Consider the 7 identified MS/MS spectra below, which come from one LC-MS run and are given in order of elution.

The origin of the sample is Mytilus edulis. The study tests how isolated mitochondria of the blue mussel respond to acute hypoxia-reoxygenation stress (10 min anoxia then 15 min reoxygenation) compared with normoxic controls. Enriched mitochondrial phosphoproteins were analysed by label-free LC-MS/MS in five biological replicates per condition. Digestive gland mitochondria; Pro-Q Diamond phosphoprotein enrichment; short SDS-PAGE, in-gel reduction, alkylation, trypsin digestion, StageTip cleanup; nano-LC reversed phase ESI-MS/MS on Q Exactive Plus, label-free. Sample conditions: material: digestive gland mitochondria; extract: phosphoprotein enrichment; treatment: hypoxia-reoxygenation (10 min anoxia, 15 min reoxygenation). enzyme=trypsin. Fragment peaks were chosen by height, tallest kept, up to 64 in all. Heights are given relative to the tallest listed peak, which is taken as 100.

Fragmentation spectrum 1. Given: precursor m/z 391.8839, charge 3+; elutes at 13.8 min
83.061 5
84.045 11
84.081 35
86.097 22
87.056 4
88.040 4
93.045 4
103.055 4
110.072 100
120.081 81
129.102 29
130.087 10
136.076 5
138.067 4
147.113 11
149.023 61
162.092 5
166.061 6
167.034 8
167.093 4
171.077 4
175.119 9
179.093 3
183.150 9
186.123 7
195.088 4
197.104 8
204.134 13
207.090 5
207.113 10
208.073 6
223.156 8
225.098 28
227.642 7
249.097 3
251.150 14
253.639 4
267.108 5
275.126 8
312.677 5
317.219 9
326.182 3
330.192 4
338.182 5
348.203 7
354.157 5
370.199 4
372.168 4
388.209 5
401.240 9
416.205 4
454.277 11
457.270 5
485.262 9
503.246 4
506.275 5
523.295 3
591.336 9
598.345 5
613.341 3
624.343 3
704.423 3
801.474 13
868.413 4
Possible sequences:
#1 FSHPLHHLGK selected as M+1 [0.99]
PTMs: none
Chemical formula: C55H81N17O12
From protein: Thioredoxin domain-containing protein (MEDL_37520, A0A8S3T177)
Fragment matches:
84.081 → imm(K-NH3)
86.097 → imm(L/I)
110.072 → imm(H)
120.081 → imm(F)
129.102 → y1-H2O+
130.087 → y1-NH3+
147.113 → y1+
186.123 → y2-H2O+
197.104 → int. SH-CO
204.134 → y2+
207.090 → int. SH-H2O
207.113 → a2+
223.156 → int. LH-CO
225.098 → int. SH
227.642 → y4++
251.150 → int. LH
275.126 → int. HH
317.219 → y3+
348.203 → int. HPL
354.157 → b3-H2O+
372.168 → b3+
388.209 → int. LHH
401.240 → y7++
454.277 → y4+
485.262 → b8++
591.336 → y5+
598.345 → int. PLHHL
704.423 → y6+
801.474 → y7+

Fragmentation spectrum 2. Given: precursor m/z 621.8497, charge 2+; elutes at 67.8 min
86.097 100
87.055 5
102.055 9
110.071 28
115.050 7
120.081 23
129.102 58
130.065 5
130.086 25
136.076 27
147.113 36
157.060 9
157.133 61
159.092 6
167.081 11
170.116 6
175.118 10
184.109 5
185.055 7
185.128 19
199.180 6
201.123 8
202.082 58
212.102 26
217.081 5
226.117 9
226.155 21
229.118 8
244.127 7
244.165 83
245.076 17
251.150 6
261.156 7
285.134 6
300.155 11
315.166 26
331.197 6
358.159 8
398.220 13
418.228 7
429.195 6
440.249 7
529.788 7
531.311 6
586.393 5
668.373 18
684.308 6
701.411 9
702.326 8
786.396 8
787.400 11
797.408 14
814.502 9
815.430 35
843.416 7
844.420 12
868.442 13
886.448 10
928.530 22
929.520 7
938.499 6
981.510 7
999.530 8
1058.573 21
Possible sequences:
#1 SNILFHLSSPK [0.99]
PTMs: none
Chemical formula: C57H91N15O16
Precursor mass error: +6.5 ppm
Fragment matches:
86.097 → imm(L/I)
87.055 → imm(N)
110.071 → imm(H)
120.081 → imm(F)
129.102 → y1-H2O+
130.086 → y1-NH3+
147.113 → y1+
185.055 → b2-NH3+
201.123 → int. LS
202.082 → b2+
226.155 → y2-H2O+
244.165 → y2+
251.150 → int. HL
285.134 → int. FH
315.166 → b3+
331.197 → y3+
398.220 → int. LFH
418.228 → y4+
531.311 → y5+
668.373 → y6+
815.430 → y7+
928.530 → y8+
981.510 → b9-H2O+
999.530 → b9+
Probable second peptide in the scan: ALDELDKTIPK, charge 2, m/z 621.85; its peaks: b2+ 185.128, b3+ 300.155, b4+ 429.195, y5+ 586.393, y7+ 814.502, b8+ 886.448, y9+ 1058.573

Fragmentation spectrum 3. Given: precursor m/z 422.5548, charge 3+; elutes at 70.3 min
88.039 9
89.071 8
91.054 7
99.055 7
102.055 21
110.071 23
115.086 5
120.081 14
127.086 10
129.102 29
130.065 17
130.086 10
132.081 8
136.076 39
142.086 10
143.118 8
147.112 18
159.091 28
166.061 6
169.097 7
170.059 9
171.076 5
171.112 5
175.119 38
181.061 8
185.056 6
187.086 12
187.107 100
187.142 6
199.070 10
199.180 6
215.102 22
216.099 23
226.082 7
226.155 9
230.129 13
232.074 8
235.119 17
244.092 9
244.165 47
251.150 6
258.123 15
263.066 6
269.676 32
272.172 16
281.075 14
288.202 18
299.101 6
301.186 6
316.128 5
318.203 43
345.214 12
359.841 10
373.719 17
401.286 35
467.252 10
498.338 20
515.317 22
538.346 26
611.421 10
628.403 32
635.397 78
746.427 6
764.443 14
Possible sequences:
#1 NEAWEPHLIR selected as M+1 [0.99]
PTMs: none
Chemical formula: C57H85N17O16
From protein: Methyltransferase FkbM domain-containing protein (MEDL_46342, A0A8S3TIX9)
Fragment matches:
102.055 → imm(E)
110.071 → imm(H)
159.091 → imm(W)
175.119 → y1+
216.099 → a2+
226.082 → b2-H2O+
244.092 → b2+
269.676 → y4++
288.202 → y2+
318.203 → y5++
373.719 → y6-H2O++
401.286 → y3+
467.252 → y7-NH3++
538.346 → y4+
635.397 → y5+
746.427 → y6-H2O+
764.443 → y6+

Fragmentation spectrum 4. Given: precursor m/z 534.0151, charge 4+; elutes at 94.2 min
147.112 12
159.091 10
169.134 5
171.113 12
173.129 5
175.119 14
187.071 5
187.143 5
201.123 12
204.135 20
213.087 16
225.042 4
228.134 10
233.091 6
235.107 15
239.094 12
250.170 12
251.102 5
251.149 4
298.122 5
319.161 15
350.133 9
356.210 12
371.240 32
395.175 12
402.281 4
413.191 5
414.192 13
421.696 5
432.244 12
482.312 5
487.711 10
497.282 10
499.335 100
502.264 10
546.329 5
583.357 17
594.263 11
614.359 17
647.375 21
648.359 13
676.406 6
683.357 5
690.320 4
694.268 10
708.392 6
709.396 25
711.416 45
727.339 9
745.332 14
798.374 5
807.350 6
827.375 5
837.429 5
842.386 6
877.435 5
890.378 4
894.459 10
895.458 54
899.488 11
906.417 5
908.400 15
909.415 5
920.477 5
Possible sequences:
#1 YDFMHITPPMSTPDPVRK selected as M+1 [0.99]
PTMs: none
Chemical formula: C96H146N24O27S2
Fragment matches:
147.112 → y1+
250.170 → y4++
251.102 → a2+
356.210 → y6++
395.175 → b6-H2O++
402.281 → y3+
482.312 → y4-NH3+
499.335 → y4+
614.359 → y5+
694.268 → b5+
711.416 → y6+
807.350 → b6+
890.378 → b7-H2O+
899.488 → y8+
906.417 → b16-H2O++
908.400 → b7+

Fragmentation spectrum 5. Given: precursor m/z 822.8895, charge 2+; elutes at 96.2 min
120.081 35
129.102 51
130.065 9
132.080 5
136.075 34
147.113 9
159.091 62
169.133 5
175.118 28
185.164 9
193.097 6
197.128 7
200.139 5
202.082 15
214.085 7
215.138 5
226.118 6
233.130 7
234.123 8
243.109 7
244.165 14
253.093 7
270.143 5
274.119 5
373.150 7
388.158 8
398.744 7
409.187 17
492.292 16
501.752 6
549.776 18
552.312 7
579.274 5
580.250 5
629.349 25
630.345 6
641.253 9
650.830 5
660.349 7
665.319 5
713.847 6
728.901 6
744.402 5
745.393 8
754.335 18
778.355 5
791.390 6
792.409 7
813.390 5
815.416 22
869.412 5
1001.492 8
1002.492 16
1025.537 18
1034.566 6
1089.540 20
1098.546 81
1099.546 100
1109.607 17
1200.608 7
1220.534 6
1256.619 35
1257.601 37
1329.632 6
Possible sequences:
#1 NSWGTPWGEHGFLR selected as M+1 [0.99]
PTMs: none
Chemical formula: C76H102N22O20
From protein: cathepsin X (MEDL_31934, A0A8S3SN28)
Fragment matches:
120.081 → imm(F)
159.091 → imm(W)
175.118 → y1+
202.082 → b2+
373.150 → int. WGE
388.158 → b3+
492.292 → y4+
549.776 → y9++
629.349 → y5+
813.390 → precursor-H2O++
815.416 → y7+
1001.492 → y8+
1002.492 → y8+ M+1
1098.546 → y9+
1099.546 → y9+ M+1
1256.619 → y11+

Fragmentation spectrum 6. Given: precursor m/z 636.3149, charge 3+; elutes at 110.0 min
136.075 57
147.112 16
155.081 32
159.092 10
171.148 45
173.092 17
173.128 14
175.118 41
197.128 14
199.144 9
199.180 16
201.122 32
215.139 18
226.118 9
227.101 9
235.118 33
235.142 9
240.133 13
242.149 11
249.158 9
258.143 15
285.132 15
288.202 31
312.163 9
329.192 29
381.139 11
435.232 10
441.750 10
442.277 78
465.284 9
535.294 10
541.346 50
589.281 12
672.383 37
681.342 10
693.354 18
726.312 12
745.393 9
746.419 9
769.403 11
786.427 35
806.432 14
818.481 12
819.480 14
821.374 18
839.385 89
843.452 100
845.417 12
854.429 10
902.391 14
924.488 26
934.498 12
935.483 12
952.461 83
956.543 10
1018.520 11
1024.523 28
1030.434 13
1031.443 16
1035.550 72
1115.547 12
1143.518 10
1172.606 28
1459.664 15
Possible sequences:
#1 EAESAVFHTQLFEELR selected as M+1 [0.99]
PTMs: none
Chemical formula: C85H128N22O28
From protein: Pyruvate kinase (MEDL_53070, A0A8S3U4G4)
Fragment matches:
173.092 → a2+
175.118 → y1+
288.202 → y2+
693.354 → y5+
745.393 → y12++
806.432 → y6+
934.498 → y7+
1018.520 → y8-NH3+
1035.550 → y8+
1172.606 → y9+

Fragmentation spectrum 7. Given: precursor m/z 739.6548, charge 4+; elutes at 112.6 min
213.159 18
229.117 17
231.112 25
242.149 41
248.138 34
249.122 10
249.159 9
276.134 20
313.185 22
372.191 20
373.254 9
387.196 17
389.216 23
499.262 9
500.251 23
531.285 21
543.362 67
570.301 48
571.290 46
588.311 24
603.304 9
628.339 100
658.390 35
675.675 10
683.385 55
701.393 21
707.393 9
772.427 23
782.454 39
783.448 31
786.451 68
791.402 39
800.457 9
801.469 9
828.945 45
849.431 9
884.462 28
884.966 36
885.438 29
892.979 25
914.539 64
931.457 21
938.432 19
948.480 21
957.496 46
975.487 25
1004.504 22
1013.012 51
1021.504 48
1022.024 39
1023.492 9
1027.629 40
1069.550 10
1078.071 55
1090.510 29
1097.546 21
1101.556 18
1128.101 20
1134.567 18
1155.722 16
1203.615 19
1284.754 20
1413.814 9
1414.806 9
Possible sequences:
#1 QFIQALVLQEQNEEEKLKQDAVVVR selected as M+1 [0.98]
PTMs: none
Chemical formula: C130H216N36O42
Fragment matches:
213.159 → int. LV
242.149 → int. IQ
248.138 → a2+
276.134 → b2+
313.185 → int. IQA
372.191 → b3-NH3+
373.254 → y3+
389.216 → b3+
499.262 → b4-H2O+
500.251 → b4-NH3+
543.362 → y5+
570.301 → b5-H2O+
571.290 → b5-NH3+
588.311 → b5+
658.390 → y6+
683.385 → b6-H2O+
701.393 → b6+
707.393 → y12++
782.454 → b7-H2O+
783.448 → b7-NH3+
786.451 → y7+
800.457 → b7+
828.945 → y14++
884.462 → y15-NH3++
884.966 → y15-NH3++ M+1
892.979 → y15++
914.539 → y8+
948.480 → y16-H2O++
957.496 → y16++
1013.012 → y17-NH3++
1027.629 → y9+
1069.550 → y18-NH3++
1078.071 → y18++
1155.722 → y10+
1284.754 → y11+
1413.814 → y12+
1414.806 → y12+ M+1